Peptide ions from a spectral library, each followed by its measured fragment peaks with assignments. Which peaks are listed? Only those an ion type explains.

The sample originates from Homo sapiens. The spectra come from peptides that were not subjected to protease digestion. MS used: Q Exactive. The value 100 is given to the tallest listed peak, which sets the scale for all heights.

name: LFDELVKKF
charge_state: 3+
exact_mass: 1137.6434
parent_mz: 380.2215
productMz: [166.09, 233.16, 294.18, 317.72, 358.16, 373.23, 392.15, 422.28, 457.23, 521.34, 634.43, 745.45, 763.46, 878.50, 1025.57]
intensity: [15, 20, 15, 7, 18, 11, 18, 20, 13, 26, 27, 9, 17, 89, 100]
ion: ["y1", "a2", "y2", "y5^2+", "internal-DEL", "y6-H2O^2+", "internal-FDE", "y3", "internal-DELV", "y4", "y5", "y6-H2O", "y6", "y7", "y8"]
Confidence: 99%